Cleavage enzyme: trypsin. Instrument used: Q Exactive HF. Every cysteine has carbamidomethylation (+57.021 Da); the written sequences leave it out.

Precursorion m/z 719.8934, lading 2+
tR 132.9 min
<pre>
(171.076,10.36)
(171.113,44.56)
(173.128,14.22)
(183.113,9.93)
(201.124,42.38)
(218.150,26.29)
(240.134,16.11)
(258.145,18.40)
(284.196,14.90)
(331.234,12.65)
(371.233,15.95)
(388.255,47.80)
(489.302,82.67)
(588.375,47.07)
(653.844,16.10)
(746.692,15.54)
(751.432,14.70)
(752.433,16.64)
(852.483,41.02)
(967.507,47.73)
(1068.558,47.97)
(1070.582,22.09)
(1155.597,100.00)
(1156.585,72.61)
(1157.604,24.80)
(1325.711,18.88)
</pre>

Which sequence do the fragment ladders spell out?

The precursor, m/z 719.8934 with charge state 2+, has neutral mass 1437.772 Da.

Reading from the C-terminal end, the y series starts at water plus a proton (19.018):
y2 218.150: +199.132 = perhaps A + K (order unknown)
y3 331.234: +113.084 = L/I
y4 388.255: +57.021 = G
y5 489.302: +101.047 = T
y6 588.375: +99.073 = V
y7 751.432: +163.057 = Y
y8 852.483: +101.051 = T
y9 967.507: +115.024 = D
y10 1068.558: +101.051 = T
y11 1155.597: +87.039 = S
y13 1325.711: +170.114 = perhaps A + V, or G + L/I (order unknown)
Remainder from the last y ion to MH+: 113.07 = L/I

Take a proton (1.007) as the start and read the b series from the N-terminus:
b2 171.113: +170.106 = perhaps A + V, or G + L/I (order unknown)
b3 284.196: +113.083 = L/I
b4 371.233: +87.037 = S

b 171.113 plus y 1325.711 differs from the neutral mass plus two protons by 57.04 = G

The steps fix LGLSTDTYVTGL(199.132 Da), where a mass stands for residues that they leave open. Each L may be isoleucine.

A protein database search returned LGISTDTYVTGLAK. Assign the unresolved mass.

The gap of 199.132 is AK, calculated 199.132.
Calculated mass 1437.772 Da; observed 1437.772 Da.

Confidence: 99%
Fragment ions: {"b2": 171.11, "y2-NH3": 201.12, "y2": 218.15, "internal GIS-H2O": 240.13, "internal GIS": 258.15, "b3": 284.20, "y3": 331.23, "b4": 371.23, "y4": 388.26, "y5": 489.30, "y6": 588.38, "y7": 751.43, "y8": 852.48, "y9": 967.51, "y10": 1068.56, "y11": 1155.60, "y13": 1325.71}